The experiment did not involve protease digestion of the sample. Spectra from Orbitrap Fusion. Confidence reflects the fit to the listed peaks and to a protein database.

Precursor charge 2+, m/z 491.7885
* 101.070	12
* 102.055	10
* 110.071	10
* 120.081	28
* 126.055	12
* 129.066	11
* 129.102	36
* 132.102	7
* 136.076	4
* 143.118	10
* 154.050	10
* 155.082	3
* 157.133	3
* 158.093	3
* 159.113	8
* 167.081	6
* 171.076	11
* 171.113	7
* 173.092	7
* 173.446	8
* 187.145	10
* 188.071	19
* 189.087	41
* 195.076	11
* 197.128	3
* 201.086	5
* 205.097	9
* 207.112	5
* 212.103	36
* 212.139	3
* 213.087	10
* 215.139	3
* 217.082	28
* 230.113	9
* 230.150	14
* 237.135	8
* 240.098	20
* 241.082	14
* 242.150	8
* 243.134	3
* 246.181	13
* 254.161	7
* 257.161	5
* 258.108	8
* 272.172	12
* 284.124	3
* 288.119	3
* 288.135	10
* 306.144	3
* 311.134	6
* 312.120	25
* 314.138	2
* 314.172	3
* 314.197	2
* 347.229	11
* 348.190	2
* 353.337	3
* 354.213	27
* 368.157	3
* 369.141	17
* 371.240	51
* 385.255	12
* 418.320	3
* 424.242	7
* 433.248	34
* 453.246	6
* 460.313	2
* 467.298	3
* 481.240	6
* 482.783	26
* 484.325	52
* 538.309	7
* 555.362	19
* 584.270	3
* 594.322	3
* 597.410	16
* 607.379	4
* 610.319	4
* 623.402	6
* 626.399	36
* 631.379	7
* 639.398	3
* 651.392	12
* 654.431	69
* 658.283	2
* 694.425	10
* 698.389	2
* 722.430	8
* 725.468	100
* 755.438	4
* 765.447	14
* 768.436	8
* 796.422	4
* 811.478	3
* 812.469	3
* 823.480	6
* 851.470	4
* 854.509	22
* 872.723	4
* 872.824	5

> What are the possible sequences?
QEAGLLPRV, probability 0.99

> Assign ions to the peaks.
725.468: y7; 654.431: y6; 484.325: y4; 371.240: y3; 433.248: b8++; 354.213: y3-NH3; 482.783: prec-H2O++; 312.120: b3-NH3; 854.509: y8; 240.098: b2-H2O; 369.141: b4-NH3; 597.410: y5; 241.082: b2-NH3; 101.070: a1; 129.066: int. AG; 102.055: imm E; 143.118: int. GL-CO; 230.113: a2; 242.150: int. AGL; 258.108: b2; 424.242: b8-H2O++; 173.092: int. EA-CO; 171.113: int. GL; 254.161: int. PR; 311.134: b3-H2O; 481.240: b5-H2O; 201.086: int. EA; 257.161: y2-NH3; 594.322: b6-H2O; 368.157: b4-H2O; 467.298: y4-NH3

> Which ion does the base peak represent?
mz=725.468; ion=y7; description=the last 7 residues (AGLLPRV), charge 1+

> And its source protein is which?
DNA-directed DNA/RNA polymerase mu (POLM, Q9NP87), residues 342 to 350.

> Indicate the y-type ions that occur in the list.
y3, y4, y5, y6, y7 and y8.

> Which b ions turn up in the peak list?
b2 and b8.